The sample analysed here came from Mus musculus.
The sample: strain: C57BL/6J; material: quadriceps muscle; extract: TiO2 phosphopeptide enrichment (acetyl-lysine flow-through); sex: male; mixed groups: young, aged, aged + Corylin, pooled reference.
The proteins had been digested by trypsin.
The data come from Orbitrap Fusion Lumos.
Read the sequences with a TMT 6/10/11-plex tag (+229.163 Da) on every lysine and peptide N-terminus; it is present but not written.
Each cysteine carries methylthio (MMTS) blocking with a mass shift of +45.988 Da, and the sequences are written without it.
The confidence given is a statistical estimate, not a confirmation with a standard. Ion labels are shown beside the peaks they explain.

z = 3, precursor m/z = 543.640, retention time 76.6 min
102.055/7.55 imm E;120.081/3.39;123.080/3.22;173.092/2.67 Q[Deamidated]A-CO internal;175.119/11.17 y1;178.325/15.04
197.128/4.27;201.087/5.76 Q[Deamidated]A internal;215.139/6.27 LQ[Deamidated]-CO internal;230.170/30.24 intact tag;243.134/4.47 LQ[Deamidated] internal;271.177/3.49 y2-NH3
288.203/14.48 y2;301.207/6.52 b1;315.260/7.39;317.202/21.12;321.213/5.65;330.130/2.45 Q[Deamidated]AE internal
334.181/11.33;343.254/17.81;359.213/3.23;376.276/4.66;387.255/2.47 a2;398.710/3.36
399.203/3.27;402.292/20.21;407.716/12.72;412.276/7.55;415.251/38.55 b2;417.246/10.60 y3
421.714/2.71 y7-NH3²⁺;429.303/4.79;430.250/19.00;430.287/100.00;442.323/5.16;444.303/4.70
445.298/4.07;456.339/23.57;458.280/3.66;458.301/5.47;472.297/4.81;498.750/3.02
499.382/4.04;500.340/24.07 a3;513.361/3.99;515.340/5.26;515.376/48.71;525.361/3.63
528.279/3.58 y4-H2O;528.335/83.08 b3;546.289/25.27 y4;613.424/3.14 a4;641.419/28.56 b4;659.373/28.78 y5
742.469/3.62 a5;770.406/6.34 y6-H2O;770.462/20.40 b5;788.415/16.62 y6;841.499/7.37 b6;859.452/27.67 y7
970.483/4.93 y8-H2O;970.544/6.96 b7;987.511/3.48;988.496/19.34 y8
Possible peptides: {"ANLLQ[Deamidated]AEIEELR": "99%"}
Molecular formula: C68[13C]4H122N17[15N]O24
Calculated mass: 1627.8984 Da
Matched intensity: 54%
Cleavages seen: 11 of 11
Neutral mass: 1627.898 Da
Order not fixed by the main ion series: none